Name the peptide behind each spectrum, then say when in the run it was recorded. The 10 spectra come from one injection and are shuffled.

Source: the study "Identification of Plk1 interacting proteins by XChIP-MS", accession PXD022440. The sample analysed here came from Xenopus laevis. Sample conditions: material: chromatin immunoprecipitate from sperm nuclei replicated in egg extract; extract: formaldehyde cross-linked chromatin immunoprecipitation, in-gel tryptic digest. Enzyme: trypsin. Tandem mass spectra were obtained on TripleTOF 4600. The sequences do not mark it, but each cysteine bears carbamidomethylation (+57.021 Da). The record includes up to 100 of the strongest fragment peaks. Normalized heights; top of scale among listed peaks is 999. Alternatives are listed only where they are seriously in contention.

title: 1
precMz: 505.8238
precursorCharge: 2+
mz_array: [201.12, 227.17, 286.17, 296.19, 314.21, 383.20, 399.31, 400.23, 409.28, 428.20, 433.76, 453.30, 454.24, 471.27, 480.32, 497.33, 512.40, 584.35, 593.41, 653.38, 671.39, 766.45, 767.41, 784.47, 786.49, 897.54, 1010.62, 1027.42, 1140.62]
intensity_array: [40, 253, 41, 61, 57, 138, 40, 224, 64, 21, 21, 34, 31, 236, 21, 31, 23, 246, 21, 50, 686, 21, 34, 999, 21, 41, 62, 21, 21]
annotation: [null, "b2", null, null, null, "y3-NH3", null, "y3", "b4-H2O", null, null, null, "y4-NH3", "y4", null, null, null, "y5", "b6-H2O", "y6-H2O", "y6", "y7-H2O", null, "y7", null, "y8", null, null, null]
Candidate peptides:
#1 LLLSLAPQR (0.99)
RT (min): 96.9

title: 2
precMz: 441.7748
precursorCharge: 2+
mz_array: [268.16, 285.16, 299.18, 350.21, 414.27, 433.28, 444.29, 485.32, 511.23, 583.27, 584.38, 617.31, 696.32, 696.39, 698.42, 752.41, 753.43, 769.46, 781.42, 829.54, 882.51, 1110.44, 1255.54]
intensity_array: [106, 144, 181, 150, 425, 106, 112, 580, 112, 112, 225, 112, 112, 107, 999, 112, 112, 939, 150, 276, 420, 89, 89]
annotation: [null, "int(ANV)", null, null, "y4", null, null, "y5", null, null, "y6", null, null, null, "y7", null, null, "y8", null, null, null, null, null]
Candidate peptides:
#1 IANVAPVAK (0.99)
RT (min): 39.9

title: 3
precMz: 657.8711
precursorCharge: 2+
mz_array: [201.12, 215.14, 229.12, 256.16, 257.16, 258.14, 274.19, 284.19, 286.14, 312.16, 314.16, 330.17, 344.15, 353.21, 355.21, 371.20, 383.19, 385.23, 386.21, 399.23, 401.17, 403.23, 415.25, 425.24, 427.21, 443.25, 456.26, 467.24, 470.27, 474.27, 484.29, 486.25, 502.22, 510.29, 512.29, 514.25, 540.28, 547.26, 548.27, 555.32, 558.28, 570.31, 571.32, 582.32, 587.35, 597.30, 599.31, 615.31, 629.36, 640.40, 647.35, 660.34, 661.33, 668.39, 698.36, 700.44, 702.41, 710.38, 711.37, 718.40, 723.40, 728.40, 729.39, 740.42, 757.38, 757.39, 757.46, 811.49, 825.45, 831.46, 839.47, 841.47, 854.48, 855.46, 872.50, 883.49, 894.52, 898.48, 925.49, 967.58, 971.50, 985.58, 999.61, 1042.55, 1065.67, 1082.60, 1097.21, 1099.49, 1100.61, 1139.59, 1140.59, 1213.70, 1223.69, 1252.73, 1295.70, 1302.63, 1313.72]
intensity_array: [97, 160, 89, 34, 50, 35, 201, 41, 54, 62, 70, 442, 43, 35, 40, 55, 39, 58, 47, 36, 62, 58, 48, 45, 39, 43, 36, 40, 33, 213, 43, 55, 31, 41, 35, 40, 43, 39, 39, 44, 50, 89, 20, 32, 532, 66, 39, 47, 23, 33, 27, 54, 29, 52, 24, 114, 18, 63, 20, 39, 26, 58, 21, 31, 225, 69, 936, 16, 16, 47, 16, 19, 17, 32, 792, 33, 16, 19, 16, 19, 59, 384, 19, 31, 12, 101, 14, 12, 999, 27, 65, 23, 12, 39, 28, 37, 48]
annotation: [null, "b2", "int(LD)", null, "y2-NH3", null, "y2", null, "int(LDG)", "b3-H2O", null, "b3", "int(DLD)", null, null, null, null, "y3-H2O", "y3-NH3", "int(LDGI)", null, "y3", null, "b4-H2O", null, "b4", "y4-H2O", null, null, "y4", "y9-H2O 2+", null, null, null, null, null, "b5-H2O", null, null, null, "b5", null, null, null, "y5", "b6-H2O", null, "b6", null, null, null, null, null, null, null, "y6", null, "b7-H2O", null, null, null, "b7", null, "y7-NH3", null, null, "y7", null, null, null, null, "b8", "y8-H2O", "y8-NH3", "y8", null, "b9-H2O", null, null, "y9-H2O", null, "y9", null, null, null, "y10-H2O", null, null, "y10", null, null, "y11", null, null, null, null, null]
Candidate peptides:
#1 TLDLDGIIAEVR (0.99)
RT (min): 140.1

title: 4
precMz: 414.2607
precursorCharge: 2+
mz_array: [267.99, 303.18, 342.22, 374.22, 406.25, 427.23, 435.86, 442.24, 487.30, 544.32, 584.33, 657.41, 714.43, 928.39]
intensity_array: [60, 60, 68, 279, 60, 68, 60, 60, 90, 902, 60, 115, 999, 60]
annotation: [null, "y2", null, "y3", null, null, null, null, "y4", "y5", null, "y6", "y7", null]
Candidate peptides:
#1 IGLGIAQR (0.99)
RT (min): 62.8

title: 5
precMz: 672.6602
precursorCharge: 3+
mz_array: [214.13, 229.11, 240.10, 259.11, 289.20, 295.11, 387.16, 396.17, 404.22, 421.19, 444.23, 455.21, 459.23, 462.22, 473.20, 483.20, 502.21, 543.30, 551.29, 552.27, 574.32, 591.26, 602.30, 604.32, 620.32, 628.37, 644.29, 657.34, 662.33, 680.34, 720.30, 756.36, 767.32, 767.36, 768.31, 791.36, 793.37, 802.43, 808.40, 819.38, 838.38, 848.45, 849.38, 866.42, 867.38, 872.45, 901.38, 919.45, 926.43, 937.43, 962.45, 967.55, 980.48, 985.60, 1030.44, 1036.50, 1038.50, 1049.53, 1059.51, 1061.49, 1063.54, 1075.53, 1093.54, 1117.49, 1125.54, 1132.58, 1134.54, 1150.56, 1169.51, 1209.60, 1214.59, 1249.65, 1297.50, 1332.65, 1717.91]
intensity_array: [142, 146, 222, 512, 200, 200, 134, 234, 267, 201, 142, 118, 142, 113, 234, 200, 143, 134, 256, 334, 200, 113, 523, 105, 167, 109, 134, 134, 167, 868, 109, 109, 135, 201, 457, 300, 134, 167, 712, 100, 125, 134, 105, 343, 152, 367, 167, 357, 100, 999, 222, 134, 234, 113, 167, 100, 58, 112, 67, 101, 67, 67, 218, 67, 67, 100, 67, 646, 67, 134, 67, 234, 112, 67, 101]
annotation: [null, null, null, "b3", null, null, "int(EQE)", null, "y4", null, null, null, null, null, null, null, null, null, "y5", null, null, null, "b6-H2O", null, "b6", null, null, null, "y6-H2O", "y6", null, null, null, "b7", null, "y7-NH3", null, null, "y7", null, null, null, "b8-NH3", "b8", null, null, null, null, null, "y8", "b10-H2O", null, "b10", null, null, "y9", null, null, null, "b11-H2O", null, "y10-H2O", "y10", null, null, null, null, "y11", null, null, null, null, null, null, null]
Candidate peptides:
#1 SGNLTFM[Oxidation]VGGVEQEFDAAK (0.99)
RT (min): 119.0

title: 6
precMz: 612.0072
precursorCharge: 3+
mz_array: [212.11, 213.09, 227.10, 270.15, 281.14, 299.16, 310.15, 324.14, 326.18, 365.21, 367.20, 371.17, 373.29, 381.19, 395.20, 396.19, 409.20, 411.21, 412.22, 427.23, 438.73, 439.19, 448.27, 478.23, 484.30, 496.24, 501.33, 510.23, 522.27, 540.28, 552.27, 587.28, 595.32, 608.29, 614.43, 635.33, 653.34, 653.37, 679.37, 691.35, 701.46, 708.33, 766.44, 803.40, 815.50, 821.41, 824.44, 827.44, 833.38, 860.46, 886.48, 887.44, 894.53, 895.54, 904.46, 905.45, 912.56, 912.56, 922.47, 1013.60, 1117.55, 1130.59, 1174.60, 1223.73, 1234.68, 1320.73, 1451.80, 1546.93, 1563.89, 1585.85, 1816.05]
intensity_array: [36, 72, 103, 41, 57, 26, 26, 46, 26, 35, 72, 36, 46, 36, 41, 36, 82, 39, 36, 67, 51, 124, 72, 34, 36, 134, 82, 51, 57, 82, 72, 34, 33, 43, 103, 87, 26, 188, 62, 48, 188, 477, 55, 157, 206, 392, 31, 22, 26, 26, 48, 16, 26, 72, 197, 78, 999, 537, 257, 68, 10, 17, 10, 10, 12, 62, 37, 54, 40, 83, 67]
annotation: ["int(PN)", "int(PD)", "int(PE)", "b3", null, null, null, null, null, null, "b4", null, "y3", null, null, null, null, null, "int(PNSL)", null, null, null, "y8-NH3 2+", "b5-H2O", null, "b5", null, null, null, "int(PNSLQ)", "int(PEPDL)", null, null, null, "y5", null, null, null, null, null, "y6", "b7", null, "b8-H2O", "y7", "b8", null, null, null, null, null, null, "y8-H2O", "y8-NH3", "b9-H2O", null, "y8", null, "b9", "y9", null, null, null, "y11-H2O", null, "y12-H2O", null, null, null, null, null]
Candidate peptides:
#1 TPAPEPDLTPNSLQLLK (0.99)
RT (min): 123.5

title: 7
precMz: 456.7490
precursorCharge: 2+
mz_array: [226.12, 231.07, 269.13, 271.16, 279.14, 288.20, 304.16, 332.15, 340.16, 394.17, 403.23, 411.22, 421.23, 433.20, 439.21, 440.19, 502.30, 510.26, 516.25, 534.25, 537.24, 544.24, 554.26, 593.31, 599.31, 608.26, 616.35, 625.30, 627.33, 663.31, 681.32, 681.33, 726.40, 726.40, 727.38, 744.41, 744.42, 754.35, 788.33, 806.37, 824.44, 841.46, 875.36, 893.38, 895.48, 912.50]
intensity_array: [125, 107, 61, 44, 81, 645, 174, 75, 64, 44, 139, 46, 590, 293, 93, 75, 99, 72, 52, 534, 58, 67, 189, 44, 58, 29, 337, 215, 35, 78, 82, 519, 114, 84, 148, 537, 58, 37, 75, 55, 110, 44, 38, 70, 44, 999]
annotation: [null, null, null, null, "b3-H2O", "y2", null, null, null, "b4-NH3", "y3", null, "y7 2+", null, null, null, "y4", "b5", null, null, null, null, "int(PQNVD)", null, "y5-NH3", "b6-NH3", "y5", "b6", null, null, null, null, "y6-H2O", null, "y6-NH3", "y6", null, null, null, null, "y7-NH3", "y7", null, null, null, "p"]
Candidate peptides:
#1 APQNVDLR (0.99)
RT (min): 33.7

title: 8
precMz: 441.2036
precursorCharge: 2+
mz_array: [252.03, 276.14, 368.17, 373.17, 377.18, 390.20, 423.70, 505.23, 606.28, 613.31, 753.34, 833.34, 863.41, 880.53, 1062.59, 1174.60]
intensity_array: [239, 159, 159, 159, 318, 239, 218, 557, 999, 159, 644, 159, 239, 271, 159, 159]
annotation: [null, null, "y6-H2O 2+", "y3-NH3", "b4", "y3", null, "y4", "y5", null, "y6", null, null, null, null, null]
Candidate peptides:
#1 GAFTDNEK (0.99)
RT (min): 22.7

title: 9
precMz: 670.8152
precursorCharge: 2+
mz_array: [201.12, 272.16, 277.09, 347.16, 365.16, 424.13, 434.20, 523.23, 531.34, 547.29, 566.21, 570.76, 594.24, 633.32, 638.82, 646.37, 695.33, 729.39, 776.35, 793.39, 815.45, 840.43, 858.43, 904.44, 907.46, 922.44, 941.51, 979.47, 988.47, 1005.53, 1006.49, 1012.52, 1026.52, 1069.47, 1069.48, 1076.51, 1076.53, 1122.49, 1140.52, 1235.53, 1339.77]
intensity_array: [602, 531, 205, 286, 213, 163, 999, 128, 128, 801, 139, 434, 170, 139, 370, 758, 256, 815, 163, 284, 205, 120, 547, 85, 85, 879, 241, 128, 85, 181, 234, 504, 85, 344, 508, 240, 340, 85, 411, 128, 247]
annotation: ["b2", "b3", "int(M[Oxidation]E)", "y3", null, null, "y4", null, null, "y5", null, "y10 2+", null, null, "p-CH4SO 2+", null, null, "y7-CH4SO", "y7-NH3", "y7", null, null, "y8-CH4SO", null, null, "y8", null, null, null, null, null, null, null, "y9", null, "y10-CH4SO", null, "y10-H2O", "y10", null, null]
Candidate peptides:
#1 SLAM[Oxidation]EM[Oxidation]VLSGDR (0.99)
RT (min): 60.3

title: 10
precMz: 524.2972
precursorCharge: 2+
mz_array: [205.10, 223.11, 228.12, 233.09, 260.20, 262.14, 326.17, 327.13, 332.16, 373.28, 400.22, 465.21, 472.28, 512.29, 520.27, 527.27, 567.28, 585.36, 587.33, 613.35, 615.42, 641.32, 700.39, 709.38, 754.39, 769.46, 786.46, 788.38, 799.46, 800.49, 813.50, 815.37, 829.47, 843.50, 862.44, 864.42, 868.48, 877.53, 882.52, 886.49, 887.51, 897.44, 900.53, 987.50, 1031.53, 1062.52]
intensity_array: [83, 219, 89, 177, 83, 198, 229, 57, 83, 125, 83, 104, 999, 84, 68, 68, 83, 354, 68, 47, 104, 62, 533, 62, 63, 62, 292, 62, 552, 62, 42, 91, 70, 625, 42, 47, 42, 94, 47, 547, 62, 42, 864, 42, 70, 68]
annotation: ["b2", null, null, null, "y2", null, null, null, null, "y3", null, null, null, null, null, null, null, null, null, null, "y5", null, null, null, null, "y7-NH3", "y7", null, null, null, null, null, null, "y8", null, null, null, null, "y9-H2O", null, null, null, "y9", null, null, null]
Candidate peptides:
#1 FGGGNIELLK (0.99)
RT (min): 89.4